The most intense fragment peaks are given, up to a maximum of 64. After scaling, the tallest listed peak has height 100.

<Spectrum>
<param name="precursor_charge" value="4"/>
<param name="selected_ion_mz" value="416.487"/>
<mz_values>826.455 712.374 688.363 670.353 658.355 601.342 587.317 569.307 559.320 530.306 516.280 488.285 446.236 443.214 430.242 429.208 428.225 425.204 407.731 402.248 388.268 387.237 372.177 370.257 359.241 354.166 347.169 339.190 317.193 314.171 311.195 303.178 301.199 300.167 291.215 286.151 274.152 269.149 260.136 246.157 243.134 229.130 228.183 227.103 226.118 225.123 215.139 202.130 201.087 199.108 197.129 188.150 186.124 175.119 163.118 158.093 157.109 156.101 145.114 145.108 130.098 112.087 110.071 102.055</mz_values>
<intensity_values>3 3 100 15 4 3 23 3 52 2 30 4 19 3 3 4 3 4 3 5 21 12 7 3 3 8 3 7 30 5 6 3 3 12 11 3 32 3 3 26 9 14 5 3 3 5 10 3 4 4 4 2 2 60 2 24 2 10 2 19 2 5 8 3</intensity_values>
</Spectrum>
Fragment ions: 175.119 [y(1) +R] | 303.178 [y(2) +Q] | 530.306 [y(4) +NL] | 601.342 [y(5) +A] | 826.455 [y(7) +PQ] | 202.130 [b(1) +(+144.10)-G] | 339.190 [b(2) +H] | 157.109 [y(1)-H2O] | 158.093 [y(1)-NH3] | 286.151 [y(2)-NH3] | 712.374 [y(6)-NH3] | 311.195 [a(2)] | 102.055 [imm(E)] | 110.071 [imm(H)] | 112.087 [imm(R-NH3)] | 145.108 [tag ion]
Putative peptide: (+144.10)-GHPEK(+144.10)PQANLQR
Estimated confidence: secure
Formula: C66[13C]6H119N23[15N]2O20
Calculated monoisotopic mass: 1661.9205 Da

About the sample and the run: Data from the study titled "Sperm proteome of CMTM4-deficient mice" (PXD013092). The origin of the sample is Mus musculus. Sample conditions: material: sperm; itraq mix: Cmtm4 knockout and wild type. The proteins underwent trypsin digestion. MS instrument: Q Exactive.